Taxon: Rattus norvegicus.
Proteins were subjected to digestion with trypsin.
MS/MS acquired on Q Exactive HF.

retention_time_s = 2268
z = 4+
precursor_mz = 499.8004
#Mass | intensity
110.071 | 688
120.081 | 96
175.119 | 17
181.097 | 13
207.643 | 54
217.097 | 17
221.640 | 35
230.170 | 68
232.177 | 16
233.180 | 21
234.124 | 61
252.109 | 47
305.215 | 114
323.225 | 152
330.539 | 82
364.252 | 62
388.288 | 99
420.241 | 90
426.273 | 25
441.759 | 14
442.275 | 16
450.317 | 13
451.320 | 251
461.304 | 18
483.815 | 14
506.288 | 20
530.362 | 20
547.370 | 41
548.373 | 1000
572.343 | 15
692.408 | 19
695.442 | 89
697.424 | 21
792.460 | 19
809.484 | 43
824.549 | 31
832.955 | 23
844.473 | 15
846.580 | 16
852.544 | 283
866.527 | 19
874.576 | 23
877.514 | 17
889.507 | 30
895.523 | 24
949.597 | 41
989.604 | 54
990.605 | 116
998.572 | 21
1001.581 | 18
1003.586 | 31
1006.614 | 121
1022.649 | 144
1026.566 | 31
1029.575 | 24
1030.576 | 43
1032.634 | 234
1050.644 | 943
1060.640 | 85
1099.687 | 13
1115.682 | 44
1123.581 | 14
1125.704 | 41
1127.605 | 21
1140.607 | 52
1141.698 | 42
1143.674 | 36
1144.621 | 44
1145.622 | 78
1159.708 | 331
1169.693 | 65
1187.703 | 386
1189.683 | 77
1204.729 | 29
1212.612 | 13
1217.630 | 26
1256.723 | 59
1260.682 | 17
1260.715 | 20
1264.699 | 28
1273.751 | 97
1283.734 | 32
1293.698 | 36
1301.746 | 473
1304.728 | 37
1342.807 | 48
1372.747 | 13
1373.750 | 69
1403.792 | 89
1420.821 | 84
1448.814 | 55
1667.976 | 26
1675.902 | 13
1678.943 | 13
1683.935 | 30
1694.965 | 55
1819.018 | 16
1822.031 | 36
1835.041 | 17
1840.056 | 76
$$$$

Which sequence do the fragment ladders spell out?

The precursor, m/z 499.8004 with charge state 4+, has neutral mass 1995.172 Da.

y ladder, starting at 19.018 for water plus a proton, read from the C-terminus:
y1 451.320: +432.302 = K(+304.21)
y2 548.373: +97.053 = P
y3 695.442: +147.069 = F
y4 809.484: +114.042 = N
From: last y ion; to: whole peptide (MH+); difference: 1186.70 = an unresolved gap

b series read N-terminus first; origin at a proton (1.007):
b1 420.241: +419.234 = D with the terminal +304.21
b2 852.544: +432.303 = K(+304.21)
b3 949.597: +97.053 = P
b4 1050.644: +101.047 = T
b5 1187.703: +137.059 = H
b6 1301.746: +114.043 = N
b7 1448.814: +147.068 = F
Last b ion to MH+ minus water: 529.36 = a gap (could be K(+304.21) + P, in either order)

It matches (tmtpro)-DK(tmtpro)PTHNFPK(tmtpro), which is 1995.172 Da by calculation.

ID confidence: almost certain, 99%
Peak labels: 110.07 -> immonium H, 120.08 -> immonium F, 252.11 -> internal HN, 305.22 -> whole tag, 420.24 -> b1, 451.32 -> y1, 530.36 -> y2-H2O, 548.37 -> y2, 695.44 -> y3, 792.46 -> y4-NH3, 809.48 -> y4, 824.55 -> a2, 852.54 -> b2, 949.60 -> b3, 1022.65 -> a4, 1029.58 -> y6-H2O, 1032.63 -> b4-H2O, 1050.64 -> b4, 1159.71 -> a5, 1169.69 -> b5-H2O, 1187.70 -> b5, 1273.75 -> a6, 1283.73 -> b6-H2O, 1301.75 -> b6, 1420.82 -> a7, 1448.81 -> b7